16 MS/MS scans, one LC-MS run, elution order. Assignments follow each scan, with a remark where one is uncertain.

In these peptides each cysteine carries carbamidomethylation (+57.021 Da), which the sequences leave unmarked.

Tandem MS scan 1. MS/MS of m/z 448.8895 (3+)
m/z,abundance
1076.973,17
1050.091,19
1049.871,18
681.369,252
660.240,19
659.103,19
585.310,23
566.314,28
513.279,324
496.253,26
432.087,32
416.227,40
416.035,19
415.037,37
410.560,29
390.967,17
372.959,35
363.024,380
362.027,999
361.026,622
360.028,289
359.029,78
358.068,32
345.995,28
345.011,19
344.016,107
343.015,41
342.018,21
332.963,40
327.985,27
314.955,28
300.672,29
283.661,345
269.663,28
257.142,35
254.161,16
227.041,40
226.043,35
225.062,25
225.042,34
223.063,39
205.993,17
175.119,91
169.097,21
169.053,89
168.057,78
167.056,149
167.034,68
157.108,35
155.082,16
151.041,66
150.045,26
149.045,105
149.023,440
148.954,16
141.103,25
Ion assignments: y1 +R 175.119, y4 +GPS 416.227, y5 +P 513.279, y5++ 257.142, y7 +PA 681.369, b2++ +RR 157.108, y5-NH3 496.253, b5-H3PO4 566.314, b5-H3PO4++ 283.661
Putative IDs: {"RRPSS(+79.97)PAPGPSR": "favoured, 75%", "RRPS(+79.97)SPAPGPSR": "outside chance, 10%"}
Species: Mus musculus
Neutral mass: 1343.647 Da

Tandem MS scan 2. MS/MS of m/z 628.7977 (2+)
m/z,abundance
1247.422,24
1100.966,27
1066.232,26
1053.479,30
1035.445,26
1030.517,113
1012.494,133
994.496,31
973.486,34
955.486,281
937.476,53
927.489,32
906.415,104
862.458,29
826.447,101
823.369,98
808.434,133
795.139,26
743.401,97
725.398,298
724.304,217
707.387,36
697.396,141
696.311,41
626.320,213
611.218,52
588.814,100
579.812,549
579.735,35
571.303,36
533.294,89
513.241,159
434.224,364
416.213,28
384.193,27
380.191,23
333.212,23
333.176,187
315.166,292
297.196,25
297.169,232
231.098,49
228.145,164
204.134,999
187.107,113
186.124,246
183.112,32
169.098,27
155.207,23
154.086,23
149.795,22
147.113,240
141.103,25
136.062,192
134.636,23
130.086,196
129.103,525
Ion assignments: y1 +K 147.113, y2 +G 204.134, y3 +E 333.176, y4 +T 434.224, y5 +V 533.294, y8 +SEI 862.458, b2 +RA 228.145, b5 +S(+79.97)SE 611.218, b6 +I 724.304, b7 +V 823.369, y1-H2O 129.103, y1-NH3 130.086, y2-H2O 186.124, y2-NH3 187.107, y3-H2O 315.166, y4-H2O 416.213, b3-H3PO4 297.169, b5-H3PO4 513.241, b6-H3PO4 626.320, b7-H3PO4 725.398, b8-H3PO4 826.447, b8-H2O 906.415, b9-H3PO4 955.486, b9-H2O 1035.445, b10-H3PO4 1012.494, a6 696.311, precursor-H3PO4++ 579.812, int TE 231.098
Putative IDs: {"RAS(+79.97)SEIVTEGK": "probable, 95%"}
Intensity explained: 81%
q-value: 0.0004
Species: Mus musculus
Neutral mass: 1255.581 Da

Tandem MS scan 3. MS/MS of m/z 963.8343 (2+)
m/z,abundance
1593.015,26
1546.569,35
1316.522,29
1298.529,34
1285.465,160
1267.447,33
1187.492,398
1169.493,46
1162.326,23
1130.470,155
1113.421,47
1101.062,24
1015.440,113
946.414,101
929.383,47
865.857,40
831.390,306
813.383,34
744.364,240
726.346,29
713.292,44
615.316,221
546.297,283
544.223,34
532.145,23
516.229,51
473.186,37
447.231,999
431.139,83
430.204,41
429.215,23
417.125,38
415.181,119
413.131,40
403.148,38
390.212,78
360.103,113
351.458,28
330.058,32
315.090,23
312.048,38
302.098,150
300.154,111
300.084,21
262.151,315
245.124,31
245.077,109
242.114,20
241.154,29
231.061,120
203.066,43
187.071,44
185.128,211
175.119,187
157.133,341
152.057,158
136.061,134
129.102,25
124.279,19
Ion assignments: y1 +R 175.119, y2 +S 262.151, y3 +Q 390.212, y4 +G 447.231, y5 +V 546.297, y6 +S(+79.97) 713.292, y8 +SE 929.383, b2 +LA 185.128, b3 +D 300.154, b4 +D 415.181, b5 +E 544.223, y2-NH3 245.124, y4-H2O 429.215, y4-NH3 430.204, y6-H3PO4 615.316, y7-H3PO4 744.364, y8-H3PO4 831.390, y9-H3PO4 946.414, y10-H3PO4 1113.421, y12-H3PO4 1285.465, a2 157.133, a5 516.229, int AD 187.071, int DS 203.066, int DD 231.061, int DE 245.077, int ADD 302.098, int DDE 360.103, int DDEG 417.125, int ADDE 431.139
Putative IDs: {"LADDEGDS(+79.97)DSES(+79.97)VGQSR": "secure, 98%"}
Intensity explained: 74%
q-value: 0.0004
Species: Mus musculus
Neutral mass: 1925.654 Da

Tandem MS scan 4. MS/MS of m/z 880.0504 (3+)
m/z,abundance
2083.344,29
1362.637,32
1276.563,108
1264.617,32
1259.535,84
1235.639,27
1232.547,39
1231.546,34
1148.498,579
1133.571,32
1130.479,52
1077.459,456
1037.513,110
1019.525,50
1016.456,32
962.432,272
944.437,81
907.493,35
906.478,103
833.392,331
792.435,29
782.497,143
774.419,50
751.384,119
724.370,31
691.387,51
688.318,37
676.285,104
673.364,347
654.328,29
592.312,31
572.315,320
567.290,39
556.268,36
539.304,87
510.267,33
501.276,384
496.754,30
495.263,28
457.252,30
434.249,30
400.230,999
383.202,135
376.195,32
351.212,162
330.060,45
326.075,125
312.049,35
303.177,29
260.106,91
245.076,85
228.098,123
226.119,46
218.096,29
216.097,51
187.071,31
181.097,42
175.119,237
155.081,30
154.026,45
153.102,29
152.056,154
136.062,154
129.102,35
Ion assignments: y1 +R 175.119, y2 +Q 303.177, y3 +P 400.230, y4 +T 501.276, y5 +A 572.315, y6 +T 673.364, y7 +C 833.392, y8 +E 962.432, y9 +D 1077.459, y10 +A 1148.498, y11 +Q 1276.563, b3 +SGT(+79.97) 326.075, b6 +PPR 676.285, b10 1016.456, b12 +TN 1231.546, y3-NH3 383.202, y10-H2O 1130.479, y11-NH3 1259.535, b3-H3PO4 228.098, b11-H3PO4 1019.525, b11-H3PO4++ 510.267, b12-H3PO4 1133.571, b12-H3PO4++ 567.290, b13-H3PO4 1264.617, int PG 155.081, int AD 187.071, int TN 216.097, int PQ 226.119, int DE 245.076, int MQ 260.106, int PPR 351.212, int PGSVTN 556.268, b12 13C 1232.547
Putative IDs: {"SGT(+79.97)PPRPGSVTNMQADECTATPQR": "probable, 85%", "S(+79.97)GTPPRPGSVTNMQADECTATPQR": "outside chance, 10%"}
Intensity explained: 76%
Species: Mus musculus
Neutral mass: 2637.129 Da

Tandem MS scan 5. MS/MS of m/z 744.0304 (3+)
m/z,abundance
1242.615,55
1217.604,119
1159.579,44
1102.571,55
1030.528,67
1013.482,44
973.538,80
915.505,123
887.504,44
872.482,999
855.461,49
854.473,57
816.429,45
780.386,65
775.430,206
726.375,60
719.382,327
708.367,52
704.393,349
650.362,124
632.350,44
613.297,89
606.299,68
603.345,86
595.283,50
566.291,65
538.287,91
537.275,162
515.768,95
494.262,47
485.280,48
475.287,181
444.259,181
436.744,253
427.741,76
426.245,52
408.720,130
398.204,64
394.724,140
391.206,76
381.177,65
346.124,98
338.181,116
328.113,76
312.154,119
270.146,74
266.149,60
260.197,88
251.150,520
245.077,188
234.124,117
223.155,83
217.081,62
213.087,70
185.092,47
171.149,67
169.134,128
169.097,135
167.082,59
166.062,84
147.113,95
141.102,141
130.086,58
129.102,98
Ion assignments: y1 +K 147.113, y2 +L 260.197, y4 +SQ 475.287, y5 +Q 603.345, y6 +T 704.393, y7 +A 775.430, y8 +P 872.482, y8++ 436.744, y9 +T 973.538, y10 +E 1102.571, y11 +D 1217.604, b2 +LH 251.150, b3 +S 338.181, b5 +AQ 537.275, b6 +L 650.362, b9 +S(+79.97)PV 1013.482, y1-H2O 129.102, y1-NH3 130.086, y8-H2O 854.473, y8-NH3 855.461, y8-H2O++ 427.741, b4-H2O 391.206, b6-H2O 632.350, b7-H3PO4 719.382, b8-H3PO4 816.429, b8-H3PO4++ 408.720, b9-H3PO4 915.505, b10-H3PO4 1030.528, b10-H3PO4++ 515.768, b11-H3PO4 1159.579, a2 223.155, int PA-CO 141.102, int PA 169.097, int DE-CO 217.081, int DE 245.077, int TPA 270.146, int PVD 312.154, int DET-H2O 328.113, int DET 346.124, int PATQ 398.204, int PATQSQ 613.297
Putative IDs: {"LHSAQLS(+79.97)PVDETPATQSQLK": "secure, 99%"}
Intensity explained: 77%
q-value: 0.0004
Species: Mus musculus
Neutral mass: 2229.069 Da

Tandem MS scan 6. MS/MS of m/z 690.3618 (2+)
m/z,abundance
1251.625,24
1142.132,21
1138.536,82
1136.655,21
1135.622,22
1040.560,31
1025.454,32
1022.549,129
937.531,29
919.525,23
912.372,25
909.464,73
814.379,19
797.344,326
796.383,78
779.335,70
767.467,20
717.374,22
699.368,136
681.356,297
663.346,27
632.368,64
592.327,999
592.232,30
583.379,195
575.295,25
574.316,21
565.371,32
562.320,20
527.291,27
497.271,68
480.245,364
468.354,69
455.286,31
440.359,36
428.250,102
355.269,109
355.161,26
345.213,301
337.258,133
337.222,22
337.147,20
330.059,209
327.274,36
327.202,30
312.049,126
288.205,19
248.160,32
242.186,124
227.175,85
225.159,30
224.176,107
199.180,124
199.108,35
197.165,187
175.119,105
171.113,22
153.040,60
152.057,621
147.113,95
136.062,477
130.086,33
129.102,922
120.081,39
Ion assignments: y1 +K 147.113, y2 +T 248.160, y3 +P 345.213, y7 797.344, y8 +D 912.372, y9 +L 1025.454, y10 +L 1138.536, y11 +L 1251.625, b2 +KL 242.186, b3 +L 355.269, b4 +L 468.354, b5 +D 583.379, b7 +PS 767.467, y1-H2O 129.102, y1-NH3 130.086, y3-H2O 327.202, y4-H3PO4 428.250, y7-H3PO4 699.368, y7-H2O 779.335, y10-H3PO4 1040.560, b2-H2O 224.176, b2-NH3 225.159, b3-H2O 337.258, b5-H2O 565.371, b9-H3PO4 937.531, a3 327.274, a4 440.359, precursor-H2O++ 681.356, int LLLD 455.286
Putative IDs: {"KLLLDPSST(+79.97)PTK": "favoured, 80%", "KLLLDPSS(+79.97)TPTK": "outside chance, 20%"}
Species: Mus musculus
Neutral mass: 1378.709 Da

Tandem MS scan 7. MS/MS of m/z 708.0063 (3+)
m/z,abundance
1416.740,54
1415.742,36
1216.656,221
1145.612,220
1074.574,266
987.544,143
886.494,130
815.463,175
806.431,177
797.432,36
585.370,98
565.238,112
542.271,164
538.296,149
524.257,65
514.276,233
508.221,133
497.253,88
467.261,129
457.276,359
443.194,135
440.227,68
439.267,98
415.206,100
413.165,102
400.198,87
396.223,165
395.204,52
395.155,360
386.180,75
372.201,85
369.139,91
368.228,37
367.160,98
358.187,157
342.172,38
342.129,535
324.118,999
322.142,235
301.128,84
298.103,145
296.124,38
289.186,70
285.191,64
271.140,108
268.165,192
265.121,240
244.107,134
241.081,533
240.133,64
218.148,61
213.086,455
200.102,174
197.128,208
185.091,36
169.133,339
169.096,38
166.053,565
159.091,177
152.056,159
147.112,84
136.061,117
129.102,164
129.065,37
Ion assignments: y1 +K 147.112, y2 +A 218.148, y3 +A 289.186, y5 +PA 457.276, y6 +K 585.370, y8 +TE 815.463, y9 +A 886.494, y10 +T 987.544, y11 +S 1074.574, y12 +A 1145.612, y13 +A 1216.656, y15 +AQ 1415.742, y17++ +PV 806.431, y1-H2O 129.102, y17-H2O++ 797.432, b2-H3PO4 241.081, b3-H3PO4 342.129, b4-H3PO4 413.165, int PAA 240.133, int APV 268.165, int AQA 271.140, int KPAA 368.228, int PVAQ 396.223, int PVAQA 467.261, int PVAQAA 538.296, y15 13C 1416.740
Putative IDs: {"(+42.01)-S(+79.97)ETAPVAQAASTATEKPAAAK": "favoured, 80%", "(+42.01)-SET(+79.97)APVAQAASTATEKPAAAK": "outside chance, 20%"}
Species: Mus musculus
Neutral mass: 2120.997 Da

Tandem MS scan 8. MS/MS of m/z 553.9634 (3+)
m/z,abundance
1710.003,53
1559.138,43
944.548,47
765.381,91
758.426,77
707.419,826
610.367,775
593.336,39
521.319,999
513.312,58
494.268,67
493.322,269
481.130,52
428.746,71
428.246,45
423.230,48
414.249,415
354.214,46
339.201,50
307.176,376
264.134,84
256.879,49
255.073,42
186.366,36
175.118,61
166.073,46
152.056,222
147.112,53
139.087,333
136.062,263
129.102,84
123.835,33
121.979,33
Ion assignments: y1 +R 175.118, y4 +QLP 513.312, y5 +P 610.367, y6 +P 707.419, y6++ 354.214, b5 521.319, y5-NH3 593.336, b8-H3PO4 758.426, b9-H3PO4++ 428.246, a5 493.322, int PQL 339.201
Putative IDs: {"RPGPLPAS(+79.97)PPPQLPR": "secure, 99%"}
Intensity explained: 56%
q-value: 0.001
Species: Mus musculus
Neutral mass: 1658.868 Da

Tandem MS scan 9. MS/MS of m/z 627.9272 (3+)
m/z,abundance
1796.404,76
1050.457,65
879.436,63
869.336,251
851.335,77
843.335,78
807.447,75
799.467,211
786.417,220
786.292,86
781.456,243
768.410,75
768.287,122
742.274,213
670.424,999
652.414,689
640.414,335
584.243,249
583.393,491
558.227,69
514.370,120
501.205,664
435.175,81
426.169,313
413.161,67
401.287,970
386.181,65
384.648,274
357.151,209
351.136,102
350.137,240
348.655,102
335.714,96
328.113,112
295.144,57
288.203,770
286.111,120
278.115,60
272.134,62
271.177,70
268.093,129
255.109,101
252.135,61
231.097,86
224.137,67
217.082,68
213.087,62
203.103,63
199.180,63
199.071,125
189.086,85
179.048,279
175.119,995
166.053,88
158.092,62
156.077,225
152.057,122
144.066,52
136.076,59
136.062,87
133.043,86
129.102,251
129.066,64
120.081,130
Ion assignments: y1 +R 175.119, y2 +I 288.203, y3 +I 401.287, y4 +I 514.370, y6 +SS(+79.97) 768.410, b2 +DR 272.134, b4 +GG 386.181, b5 +D 501.205, y1-NH3 158.092, y2-NH3 271.177, y5-H3PO4 583.393, y6-H3PO4 670.424, y6-H3PO4++ 335.714, y7-H3PO4 799.467, y7-H2O 879.436, b2-NH3 255.109, b3-H2O++ 156.077, b6-H2O 584.243, b8-H3PO4 786.292, int DT-CO 189.086, int DT-H2O 199.071, int TE-CO 203.103, int TE-H2O 213.087, int DT 217.082, int TE 231.097
Putative IDs: {"DRGGDTS(+79.97)DTESS(+79.97)IIIR": "favoured, 65%", "DRGGDT(+79.97)SDTESS(+79.97)IIIR": "outside chance, 20%", "DRGGDTSDT(+79.97)ESS(+79.97)IIIR": "outside chance, 10%"}
Species: Mus musculus
Neutral mass: 1880.760 Da

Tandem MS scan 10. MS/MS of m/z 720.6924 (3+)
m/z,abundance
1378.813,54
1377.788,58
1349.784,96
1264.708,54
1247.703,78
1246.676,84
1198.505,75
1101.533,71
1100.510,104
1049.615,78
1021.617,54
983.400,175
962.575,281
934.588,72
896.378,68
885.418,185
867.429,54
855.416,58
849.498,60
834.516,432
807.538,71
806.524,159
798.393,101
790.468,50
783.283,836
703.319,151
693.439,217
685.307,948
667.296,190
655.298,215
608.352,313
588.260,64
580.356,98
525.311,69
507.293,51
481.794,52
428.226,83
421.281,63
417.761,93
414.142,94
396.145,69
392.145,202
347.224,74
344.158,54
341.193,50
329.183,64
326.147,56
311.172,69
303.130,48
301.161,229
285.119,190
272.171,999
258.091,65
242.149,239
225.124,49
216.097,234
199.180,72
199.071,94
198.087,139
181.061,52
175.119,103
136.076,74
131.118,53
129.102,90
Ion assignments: y1 +R 175.119, y2 +P 272.171, y6 783.283, y6++ 392.145, y7 +L 896.378, y8 +S 983.400, y10 +SQ 1198.505, b3 +GSR 301.161, b6 +PPL 608.352, b8 +IL 834.516, b8++ 417.761, b9 +Q 962.575, b9++ 481.794, b10 +S 1049.615, b10++ 525.311, b12 +QS 1264.708, b13 +L 1377.788, y3-H3PO4 341.193, y4-H3PO4 428.226, y5-H3PO4 588.260, y6-H3PO4 685.307, y7-H3PO4 798.393, y8-H3PO4 885.418, y10-H3PO4 1100.510, b12-H2O 1246.676, a6 580.356, a8 806.524, a9 934.588, a10 1021.617, a13 1349.784, int QS-H2O 198.087, int QS 216.097, int LQ 242.149, int PC 258.091, int SQS-H2O 285.119, int SQS 303.130, int LQS-H2O 311.172, int QSQ-H2O 326.147, int LQS 329.183, int QSQ 344.158, int PPLI 421.281
Putative IDs: {"GSRPPLILQSQSLPCSS(+79.97)PR": "probable, 95%"}
Intensity explained: 78%
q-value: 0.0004
Species: Mus musculus
Neutral mass: 2159.055 Da

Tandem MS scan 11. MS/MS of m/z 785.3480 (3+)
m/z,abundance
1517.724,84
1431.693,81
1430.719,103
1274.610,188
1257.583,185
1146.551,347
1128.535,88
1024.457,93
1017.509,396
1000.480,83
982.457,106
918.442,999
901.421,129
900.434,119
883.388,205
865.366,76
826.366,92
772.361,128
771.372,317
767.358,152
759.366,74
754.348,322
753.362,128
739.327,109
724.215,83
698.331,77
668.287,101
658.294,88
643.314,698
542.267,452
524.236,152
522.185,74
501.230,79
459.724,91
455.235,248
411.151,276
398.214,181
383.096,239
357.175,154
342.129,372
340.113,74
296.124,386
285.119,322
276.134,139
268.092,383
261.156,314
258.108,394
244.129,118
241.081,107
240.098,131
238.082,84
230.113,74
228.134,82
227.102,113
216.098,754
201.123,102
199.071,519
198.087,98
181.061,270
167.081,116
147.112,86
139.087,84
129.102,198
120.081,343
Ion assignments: y1 +K 147.112, y2 +N 261.156, y3 +H 398.214, y4 +G 455.235, y5 +S 542.267, y6 +T 643.314, y7 +Q 771.372, y8 +F 918.442, y8++ 459.724, y9 +V 1017.509, y10 +E 1146.551, y11 +Q 1274.610, y14 +SGV 1517.724, y14++ 759.366, b2 +SQ 216.098, b3 +S(+79.97) 383.096, b6 +PED 724.215, y1-H2O 129.102, y2-NH3 244.129, y7-H2O 753.362, y7-NH3 754.348, y8-H2O 900.434, y8-NH3 901.421, y9-NH3 1000.480, y10-H2O 1128.535, y11-NH3 1257.583, b2-H2O 198.087, b2-NH3 199.071, b3-H3PO4 285.119, b7-H3PO4 739.327, int LS 201.123, int PE 227.102, int VQ 228.134, int QT 230.113, int QE-H2O 240.098, int QE 258.108, int FQ 276.134, int PED 342.129, int VQE 357.175, F immonium 120.081
Putative IDs: {"SQS(+79.97)PEDLSGVQEVFQTSGHNK": "secure, 99%"}
Intensity explained: 74%
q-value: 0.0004
Species: Mus musculus
Neutral mass: 2353.022 Da

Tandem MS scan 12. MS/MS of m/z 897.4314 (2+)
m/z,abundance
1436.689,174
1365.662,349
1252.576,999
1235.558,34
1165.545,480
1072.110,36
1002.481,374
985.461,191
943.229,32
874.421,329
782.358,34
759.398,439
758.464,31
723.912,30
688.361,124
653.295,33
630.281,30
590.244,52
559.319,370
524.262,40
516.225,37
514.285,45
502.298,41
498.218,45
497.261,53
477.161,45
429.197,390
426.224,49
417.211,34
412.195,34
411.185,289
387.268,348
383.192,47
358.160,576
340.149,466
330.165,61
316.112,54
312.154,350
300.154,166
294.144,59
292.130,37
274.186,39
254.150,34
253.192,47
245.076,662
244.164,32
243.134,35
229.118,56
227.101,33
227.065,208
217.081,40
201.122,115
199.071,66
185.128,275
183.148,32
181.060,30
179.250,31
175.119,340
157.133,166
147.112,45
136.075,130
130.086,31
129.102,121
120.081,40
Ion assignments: y1 +R 175.119, y2 +V 274.186, y3 +L 387.268, y4 +D 502.298, y5 +G 559.319, y6 +E 688.361, y7 +A 759.398, y8 +D 874.421, y9 +Q 1002.481, y10 +Y 1165.545, y11 +S 1252.576, y12 +L 1365.662, y13 +A 1436.689, b2 +ED 245.076, b3 +I 358.160, b4 +A 429.197, y9-NH3 985.461, b2-H2O 227.065, b3-H2O 340.149, b4-H2O 411.185, a2 217.081, a3 330.165, int IA-CO 157.133, int IA 185.128, int LS 201.122, int DI 229.118, int YQ 292.130, int DIA 300.154, int DAE 316.112, Y immonium 136.075
Putative IDs: {"EDIALSYQDAEGDLVR": "secure, 99%"}
Intensity explained: 83%
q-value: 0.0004
Species: Mus musculus
Neutral mass: 1792.848 Da

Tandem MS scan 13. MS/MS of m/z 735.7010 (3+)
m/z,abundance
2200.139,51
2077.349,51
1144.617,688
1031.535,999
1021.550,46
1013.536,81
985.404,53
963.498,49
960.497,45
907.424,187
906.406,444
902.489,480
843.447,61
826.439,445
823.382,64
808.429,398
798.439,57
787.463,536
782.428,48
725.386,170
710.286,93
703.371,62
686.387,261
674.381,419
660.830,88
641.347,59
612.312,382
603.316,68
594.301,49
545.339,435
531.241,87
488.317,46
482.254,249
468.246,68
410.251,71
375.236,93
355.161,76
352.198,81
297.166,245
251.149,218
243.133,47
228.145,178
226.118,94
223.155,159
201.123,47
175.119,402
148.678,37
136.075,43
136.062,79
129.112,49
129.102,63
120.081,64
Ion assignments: y1 +R 175.119, y3 +TV 375.236, y4 +L 488.317, y5 +G 545.339, y6 +E 674.381, y7 +I 787.463, y8 +D 902.489, y9 +E 1031.535, y10 +L 1144.617, y11++ +H 641.347, b2 +RA 228.145, b6 710.286, b9++ +LTH 531.241, b3-H3PO4 297.166, b4-H3PO4 410.251, b6-H3PO4 612.312, b7-H3PO4 725.386, b8-H3PO4 826.439, b8-H2O 906.406, b9-H3PO4 963.498, b9-H3PO4++ 482.254, b11-H3PO4++ 603.316, b12-H3PO4++ 660.830, b16-NH3++ 907.424, a1 129.112, int LS 201.123, int HL-CO 223.155, int LE 243.133, int HL 251.149, int LTH 352.198
Putative IDs: {"RAS(+79.97)LSDLTHLEDIEGLTVR": "probable, 85%", "RASLS(+79.97)DLTHLEDIEGLTVR": "outside chance, 15%"}
Intensity explained: 80%
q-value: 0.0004
Species: Mus musculus
Neutral mass: 2204.081 Da

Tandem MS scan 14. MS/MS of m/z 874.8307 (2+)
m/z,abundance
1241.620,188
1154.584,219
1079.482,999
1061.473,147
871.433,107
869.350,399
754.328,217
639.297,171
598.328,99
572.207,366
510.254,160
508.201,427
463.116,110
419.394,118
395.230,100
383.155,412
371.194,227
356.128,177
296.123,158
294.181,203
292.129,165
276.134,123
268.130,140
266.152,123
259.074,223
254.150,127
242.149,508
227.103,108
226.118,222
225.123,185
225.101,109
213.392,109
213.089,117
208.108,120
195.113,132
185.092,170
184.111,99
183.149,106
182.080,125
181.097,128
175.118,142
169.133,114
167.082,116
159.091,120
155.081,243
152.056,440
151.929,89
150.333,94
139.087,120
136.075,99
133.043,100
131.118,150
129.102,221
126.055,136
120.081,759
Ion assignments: y2 +FK 294.181, y3 +T 395.230, y4 +D 510.254, y5 +E 639.297, y6 +D 754.328, y7 +D 869.350, y9 +PL 1079.482, y1-H2O 129.102, y9-H2O 1061.473, b2-H3PO4 259.074, b3-H3PO4 356.128, b5-H3PO4 572.207, F immonium 120.081
Putative IDs: {"(+42.01)-M(+15.99)S(+79.97)PTDPLDDEDTFK": "secure, 98%"}
Intensity explained: 37%
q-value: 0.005
Species: Mus musculus
Neutral mass: 1747.647 Da

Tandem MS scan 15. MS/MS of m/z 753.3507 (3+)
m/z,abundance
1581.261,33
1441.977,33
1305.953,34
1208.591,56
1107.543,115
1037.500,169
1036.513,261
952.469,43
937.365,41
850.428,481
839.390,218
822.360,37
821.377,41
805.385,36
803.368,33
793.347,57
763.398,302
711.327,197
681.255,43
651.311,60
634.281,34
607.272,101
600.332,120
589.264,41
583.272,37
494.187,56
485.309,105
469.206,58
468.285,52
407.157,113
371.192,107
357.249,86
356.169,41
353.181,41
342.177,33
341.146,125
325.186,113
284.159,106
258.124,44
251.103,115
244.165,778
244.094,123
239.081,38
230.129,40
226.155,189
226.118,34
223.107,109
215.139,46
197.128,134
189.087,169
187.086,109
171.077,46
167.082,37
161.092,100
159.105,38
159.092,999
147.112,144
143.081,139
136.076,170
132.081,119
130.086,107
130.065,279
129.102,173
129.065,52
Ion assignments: y1 +K 147.112, y2 +P 244.165, y3 +L 357.249, y4 +Q 485.309, y5 +D 600.332, y6 +Y 763.398, y7 +S 850.428, y8 +W 1036.513, y9 +A 1107.543, y10 +T 1208.591, b2 +ST 189.087, b6 681.255, b8 +QQ 937.365, y1-H2O 129.102, y1-NH3 130.086, y2-H2O 226.155, y4-NH3 468.285, b2-H2O 171.077, b3-H2O 284.159, b4-H3PO4 371.192, b6-H3PO4 583.272, b7-H3PO4 711.327, b8-H3PO4 839.390, b9-H3PO4 952.469, a2 161.092, int TL-H2O 197.128, int TL 215.139, int SY-CO 223.107, int AW-CO 230.129, int DQ 244.094, int SY 251.103, int AW 258.124, int PDQ 341.146, int YDQ 407.157, int PDQQ 469.206, int SYDQ 494.187, Y immonium 136.076, W immonium 159.092
Putative IDs: {"STLS(+79.97)PDQQLTAWSYDQLPK": "probable, 95%"}
Intensity explained: 78%
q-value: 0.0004
Species: Mus musculus
Neutral mass: 2257.030 Da

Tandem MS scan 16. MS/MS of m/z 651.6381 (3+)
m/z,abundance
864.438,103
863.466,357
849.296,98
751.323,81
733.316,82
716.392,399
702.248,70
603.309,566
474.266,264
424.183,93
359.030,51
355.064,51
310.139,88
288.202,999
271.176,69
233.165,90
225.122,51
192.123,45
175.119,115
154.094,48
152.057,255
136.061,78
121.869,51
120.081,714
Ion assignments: y1 +R 175.119, y2 +L 288.202, y4 +AD 474.266, y5 +E 603.309, y6 +I 716.392, y7 +F 863.466, b7 849.296, y2-NH3 271.176, b4-H3PO4 424.183, b6-H2O 702.248, b7-H3PO4 751.323, F immonium 120.081
Putative IDs: {"NPET(+79.97)PTELQFIEADLR": "probable, 90%", "NPETPT(+79.97)ELQFIEADLR": "outside chance, 10%"}
Intensity explained: 79%
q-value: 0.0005
Species: Mus musculus
Neutral mass: 1951.892 Da

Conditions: Sample origin: Mus musculus. Conditions of this sample: material: CD11b+ myeloid bone marrow cells; genotype: Ptpn11 D61G heterozygous; time: 2 h; medium: serum-free medium; extract: TiO2-enriched phosphopeptides. Digested with trypsin. These spectra were measured on Q Exactive.